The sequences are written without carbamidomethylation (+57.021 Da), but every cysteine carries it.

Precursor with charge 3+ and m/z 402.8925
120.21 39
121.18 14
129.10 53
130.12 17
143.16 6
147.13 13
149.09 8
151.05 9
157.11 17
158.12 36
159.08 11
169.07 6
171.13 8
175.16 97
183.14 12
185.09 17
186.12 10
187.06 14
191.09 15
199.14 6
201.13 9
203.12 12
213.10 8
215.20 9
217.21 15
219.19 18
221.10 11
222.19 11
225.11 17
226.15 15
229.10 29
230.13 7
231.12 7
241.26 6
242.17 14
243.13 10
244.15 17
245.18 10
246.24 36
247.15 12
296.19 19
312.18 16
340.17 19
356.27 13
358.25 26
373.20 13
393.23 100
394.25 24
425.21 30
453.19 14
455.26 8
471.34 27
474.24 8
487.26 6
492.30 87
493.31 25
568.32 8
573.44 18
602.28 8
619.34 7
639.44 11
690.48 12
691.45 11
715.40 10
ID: LKGGDPFVFAR 99%
Chemical formula: C57H87N15O14 | Error: -0.0 ppm | Protein match: Multifunctional enzyme siroheme synthase Cysg (cysG, I7G8X9) | Position in protein: 247-257 | Observed mass: 1205.656 Da | Order taken from the database: L1-K2
Marked peaks: 175.16 y1 +R, 246.24 y2 +A, 393.23 y3 +F, 492.30 y4 +V, 639.44 y5 +F, 242.17 b2 +LK, 356.27 b4 +GG, 471.34 b5 +D, 568.32 b6 +P, 715.40 b7 +F, 358.25 b7^2+, 157.11 y1-H2O, 158.12 y1-NH3, 120.21 F immonium, 394.25 y3 13C, 493.31 y4 13C

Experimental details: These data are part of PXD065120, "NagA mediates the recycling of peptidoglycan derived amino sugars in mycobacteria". In terms of species, the sample is from Mycolicibacterium smegmatis. Recorded for this sample: material: whole cells; medium: Middlebrook 7H9; time: mid-exponential phase (OD600 0.8); genotype: wild type. Proteins were proteolysed with trypsin. The instrument in this experiment was Orbitrap Fusion. Low-resolution MS/MS; allow 0.5 m/z on fragment masses.